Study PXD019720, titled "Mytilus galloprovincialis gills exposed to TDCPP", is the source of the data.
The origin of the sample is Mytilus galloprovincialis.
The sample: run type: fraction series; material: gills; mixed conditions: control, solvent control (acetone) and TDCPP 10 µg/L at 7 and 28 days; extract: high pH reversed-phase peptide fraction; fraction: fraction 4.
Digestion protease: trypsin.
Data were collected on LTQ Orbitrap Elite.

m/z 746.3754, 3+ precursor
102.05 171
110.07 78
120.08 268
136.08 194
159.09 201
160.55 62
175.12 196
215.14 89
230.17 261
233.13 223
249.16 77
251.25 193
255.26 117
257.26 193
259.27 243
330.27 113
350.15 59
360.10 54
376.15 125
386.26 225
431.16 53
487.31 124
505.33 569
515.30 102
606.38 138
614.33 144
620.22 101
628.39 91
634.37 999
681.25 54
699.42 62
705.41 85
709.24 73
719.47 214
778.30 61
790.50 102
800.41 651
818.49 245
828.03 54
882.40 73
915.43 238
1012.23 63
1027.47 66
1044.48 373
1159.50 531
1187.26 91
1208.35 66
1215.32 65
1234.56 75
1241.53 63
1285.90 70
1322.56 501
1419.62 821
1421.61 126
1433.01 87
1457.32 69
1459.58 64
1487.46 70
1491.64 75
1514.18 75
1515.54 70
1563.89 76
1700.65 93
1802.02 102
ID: FK(+229.16)ELAPYDEDWYYIR
P(correct): 0.98
Mods: a TMT 6/10/11-plex tag on K2 | Chemical formula: C105[13C]4H150N21[15N]O29 | Calculated mass: 2236.1044 Da | Error: +0.0 ppm | Matched intensity: 64% | Bonds covered: 10 of 14 | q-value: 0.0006 | Order not fixed by the main ion series: F1-K2, L4-A5, Y12-I14
Interpreted peaks:
102.05 171 immonium E
110.07 78 unknown
120.08 268 immonium F
136.08 194 immonium Y
159.09 201 immonium W
160.55 62 unknown
175.12 196 y1
215.14 89 unknown
230.17 261 intact tag
233.13 223 unknown
249.16 77 unknown
251.25 193 unknown
255.26 117 unknown
257.26 193 unknown
259.27 243 unknown
330.27 113 unknown
350.15 59 int WY
360.10 54 int DED
376.15 125 int PYD
386.26 225 unknown
431.16 53 int EDW
487.31 124 int K(+229.16)E
505.33 569 b2
515.30 102 unknown
606.38 138 a3
614.33 144 y4
620.22 101 int PYDED
628.39 91 unknown
634.37 999 b3
681.25 54 unknown
699.42 62 unknown
705.41 85 unknown
709.24 73 unknown
719.47 214 unknown
778.30 61 unknown
790.50 102 a5
800.41 651 y5
818.49 245 b5
828.03 54 unknown
882.40 73 unknown
915.43 238 y6
1012.23 63 unknown
1027.47 66 unknown
1044.48 373 y7
1159.50 531 y8
1187.26 91 unknown
1208.35 66 unknown
1215.32 65 unknown
1234.56 75 unknown
1241.53 63 unknown
1285.90 70 unknown
1322.56 501 y9
1419.62 821 y10
1421.61 126 unknown
1433.01 87 unknown
1457.32 69 unknown
1459.58 64 unknown
1487.46 70 unknown
1491.64 75 unknown
1514.18 75 unknown
1515.54 70 unknown
1563.89 76 unknown
1700.65 93 unknown
1802.02 102 unknown